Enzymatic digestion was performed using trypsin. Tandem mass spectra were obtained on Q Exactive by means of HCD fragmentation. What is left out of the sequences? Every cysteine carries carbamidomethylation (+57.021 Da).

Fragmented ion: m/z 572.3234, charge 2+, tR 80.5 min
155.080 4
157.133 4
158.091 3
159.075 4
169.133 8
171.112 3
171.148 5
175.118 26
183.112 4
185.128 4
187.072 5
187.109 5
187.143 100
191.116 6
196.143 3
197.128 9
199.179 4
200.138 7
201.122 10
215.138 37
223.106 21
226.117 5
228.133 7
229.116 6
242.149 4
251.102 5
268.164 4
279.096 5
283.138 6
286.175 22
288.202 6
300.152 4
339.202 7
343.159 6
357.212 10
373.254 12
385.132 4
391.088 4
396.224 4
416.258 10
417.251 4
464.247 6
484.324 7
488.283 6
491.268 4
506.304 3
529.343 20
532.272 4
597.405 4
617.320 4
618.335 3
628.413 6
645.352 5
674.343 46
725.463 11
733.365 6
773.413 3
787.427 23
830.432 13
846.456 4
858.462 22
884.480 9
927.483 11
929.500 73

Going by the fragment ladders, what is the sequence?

Precursor m/z 572.3234 at 2+ works out to 1142.632 Da neutral mass.

y series, reading in from the C-terminus, initial value water plus a proton (19.018):
y1 175.118: +156.100 = R
y3 373.254: +198.136 = maybe V + V
y4 488.283: +115.029 = D
y5 617.320: +129.037 = E
y6 674.343: +57.023 = G
y7 787.427: +113.084 = L/I
y8 858.462: +71.035 = A
y9 929.500: +71.038 = A
MH+ exceeds the last y ion by 214.14, corresponding to a gap that may be L/I + T (this step gives no order)

From a start of one proton (1.007), the b ions read from the N-terminal end:
b2 215.138: +214.131 = a gap that may be L/I + T (this step gives no order)
b3 286.175: +71.037 = A
b4 357.212: +71.037 = A

Reading, N- to C-terminus: [214.131 Da]AALGED[198.136 Da]R (unresolved stretches are given as masses). Any L could be I.

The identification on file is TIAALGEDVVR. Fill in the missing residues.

- TI: calculated 214.132, observed 214.131
- VV: calculated 198.137, observed 198.136
Peptide mass: 1142.630 Da (calculated).

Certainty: very high, 99%
Interpreted peaks:
- 157.133: IA-CO internal
- 158.091: y_1-NH3
- 159.075: GE-CO internal
- 171.112: LG internal
- 175.118: y_1
- 185.128: IA internal
- 187.072: GE internal
- 187.143: a_2
- 197.128: b_2-H2O
- 215.138: b_2
- 242.149: ALG internal
- 268.164: b_3-H2O
- 286.175: b_3
- 300.152: LGE internal
- 339.202: b_4-H2O
- 357.212: b_4
- 373.254: y_3
- 488.283: y_4
- 617.320: y_5
- 674.343: y_6
- 787.427: y_7
- 858.462: y_8
- 929.500: y_9